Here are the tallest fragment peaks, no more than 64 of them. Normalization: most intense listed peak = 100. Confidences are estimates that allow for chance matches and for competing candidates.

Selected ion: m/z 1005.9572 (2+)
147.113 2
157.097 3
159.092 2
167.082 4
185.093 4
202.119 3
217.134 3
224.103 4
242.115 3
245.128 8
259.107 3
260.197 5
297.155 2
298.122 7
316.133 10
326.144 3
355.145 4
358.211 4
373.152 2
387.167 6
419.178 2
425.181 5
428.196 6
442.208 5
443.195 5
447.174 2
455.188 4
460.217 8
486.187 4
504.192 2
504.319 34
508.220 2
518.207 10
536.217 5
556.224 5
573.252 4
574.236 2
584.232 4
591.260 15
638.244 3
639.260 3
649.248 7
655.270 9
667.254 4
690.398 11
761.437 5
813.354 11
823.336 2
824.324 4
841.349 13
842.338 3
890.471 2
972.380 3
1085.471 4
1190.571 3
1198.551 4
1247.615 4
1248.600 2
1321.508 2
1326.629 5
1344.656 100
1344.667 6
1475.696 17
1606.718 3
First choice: YGPSMMPGGNEEAWPFIK (99%)
Chemical formula: C92H131N21O26S2
Backbone bonds with an ion: 11 of 17
Neutral mass: 2009.900 Da
Assignments: y1 at 147.113, int. PS-CO at 157.097, W immonium at 159.092, int. PS-H2O at 167.082, int. PS at 185.093, int. PF-CO at 217.134, int. GPS-H2O at 224.103, int. GPS at 242.115, int. PF at 245.128, y2 at 260.197, int. PSM-H2O at 298.122, int. PSM at 316.133, int. PGGN at 326.144, int. PFI at 358.211, int. GPSM at 373.152, b4-H2O at 387.167, int. PSMM at 447.174, int. PGGNE at 455.188, y4 at 504.319, a5 at 508.220, b5-H2O at 518.207, b5 at 536.217, int. PGGNEE at 584.232, a6 at 639.260, b6-H2O at 649.248, b6 at 667.254, y5 at 690.398, y6 at 761.437, y7 at 890.471, y10 at 1190.571, y11 at 1247.615, b13 at 1321.508, y12-H2O at 1326.629, y12 at 1344.656, y13 at 1475.696, y14 at 1606.718

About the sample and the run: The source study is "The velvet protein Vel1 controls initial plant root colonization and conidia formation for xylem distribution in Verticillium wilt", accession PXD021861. The sample comes from Verticillium dahliae JR2. Recorded for this sample: strain: JR2; material: mycelium; medium: potato dextrose medium; time: 72 h growth; extract: GFP-Trap affinity pull-down. Proteolysis was carried out with trypsin. Instrument for these spectra: Q Exactive HF. Multiply charged fragments may be listed at their singly charged m/z, since the data were charge-deconvoluted.